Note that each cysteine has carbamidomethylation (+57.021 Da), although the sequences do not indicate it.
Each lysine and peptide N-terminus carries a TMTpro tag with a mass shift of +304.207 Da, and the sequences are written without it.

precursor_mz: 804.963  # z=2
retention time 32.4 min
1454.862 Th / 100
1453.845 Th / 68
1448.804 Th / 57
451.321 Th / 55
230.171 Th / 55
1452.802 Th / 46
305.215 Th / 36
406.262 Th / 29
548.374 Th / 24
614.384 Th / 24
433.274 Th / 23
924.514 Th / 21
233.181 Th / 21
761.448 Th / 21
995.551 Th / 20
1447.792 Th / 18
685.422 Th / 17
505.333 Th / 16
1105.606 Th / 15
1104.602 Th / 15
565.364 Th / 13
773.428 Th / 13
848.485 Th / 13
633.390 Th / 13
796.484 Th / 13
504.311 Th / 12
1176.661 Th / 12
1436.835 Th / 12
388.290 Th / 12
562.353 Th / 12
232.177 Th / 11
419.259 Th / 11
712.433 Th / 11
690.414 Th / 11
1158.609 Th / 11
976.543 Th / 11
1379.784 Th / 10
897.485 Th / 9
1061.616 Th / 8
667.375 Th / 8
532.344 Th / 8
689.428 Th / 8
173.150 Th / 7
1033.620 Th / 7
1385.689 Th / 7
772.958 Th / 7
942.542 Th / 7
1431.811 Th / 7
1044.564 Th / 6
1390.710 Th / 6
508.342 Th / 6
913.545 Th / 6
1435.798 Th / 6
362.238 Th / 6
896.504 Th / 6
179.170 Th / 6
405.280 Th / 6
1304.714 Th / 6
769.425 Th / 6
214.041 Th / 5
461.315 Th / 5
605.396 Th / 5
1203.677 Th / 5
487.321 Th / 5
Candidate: TVGAGAYAYK, 90%
Mods: only the fixed ones | Chemical formula: C62[13C]14H119N13[15N]4O20 | Calculated monoisotopic mass: 1607.9168 Da | Share of listed intensity explained: 34% | Backbone bonds with an ion: 9 of 9 | Protein: Apoptosis-inducing factor 1, mitochondrial (AIFM1, O95831) | Observed mass: 1607.911 Da
Peak annotations:
y1 451.321
y2 614.384
y3 685.422
y4 848.485
y6 976.543
y8 1104.602
y9 1203.677
b1 406.262
b2 505.333
b3 562.353
b4 633.390
b5 690.414
b6 761.448
b7 924.514
b8 995.551
b9 1158.609
b2-H2O 487.321
a4 605.396
intact tag 305.215
y8 iso1 1105.606

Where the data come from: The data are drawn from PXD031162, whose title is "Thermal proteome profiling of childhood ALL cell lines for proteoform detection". This sample is of Homo sapiens origin. Conditions of this sample: material: cells; health: childhood B cell precursor acute lymphoblastic leukemia; extract: soluble protein after heat treatment; fraction: 56. Digested with trypsin. Instrument: Q Exactive HF (fragmentation by HCD).